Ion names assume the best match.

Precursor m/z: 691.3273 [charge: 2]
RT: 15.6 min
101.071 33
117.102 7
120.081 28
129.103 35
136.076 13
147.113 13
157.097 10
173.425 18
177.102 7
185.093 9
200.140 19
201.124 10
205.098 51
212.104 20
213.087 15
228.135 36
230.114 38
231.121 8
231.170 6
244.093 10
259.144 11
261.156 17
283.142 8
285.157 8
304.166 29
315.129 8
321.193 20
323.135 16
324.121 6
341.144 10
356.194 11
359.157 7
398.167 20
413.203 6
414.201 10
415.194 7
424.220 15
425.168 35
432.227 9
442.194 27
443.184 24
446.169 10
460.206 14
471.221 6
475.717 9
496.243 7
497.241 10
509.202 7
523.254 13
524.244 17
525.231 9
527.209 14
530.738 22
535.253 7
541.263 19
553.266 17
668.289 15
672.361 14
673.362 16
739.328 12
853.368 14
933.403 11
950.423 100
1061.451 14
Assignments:
147.113  y1
261.156  y2
424.220  y3
553.266  y4
668.289  y5
739.328  y6
853.368  y7
950.423  y8
475.717  y8(2+)
205.098  b2
304.166  b3
432.227  b4
129.103  y1-H2O
535.253  y4-H2O
933.403  y8-NH3
1061.451  y9-NH3
530.738  y9-H2O(2+)
415.194  b4-NH3
177.102  a2
283.142  int. PNA
285.157  int. GVQ
398.167  int. PNAD
527.209  int. PNADE
101.071  Q immonium
120.081  F immonium
136.076  Y immonium
Call: FGVQPNADEYNK - 0.99
Mods: none
Molecular formula: C61H88N16O21
Precursor mass error: +6.5 ppm
Precursor neutral mass: 1380.640 Da
Stretches of unproven order: F1-G2

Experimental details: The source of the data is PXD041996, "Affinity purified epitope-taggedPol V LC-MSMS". The sample was sourced from Arabidopsis thaliana. Sample details: strain: T87 cell line; material: cultured cells; genotype: stably expressing 3xFLAG-10xHis-NRPE1 and GFP; extract: anti-FLAG affinity purified Pol V complex; medium: JPL3 medium. The digestion used trypsin. The instrument was Q Exactive, and the fragmentation method was HCD.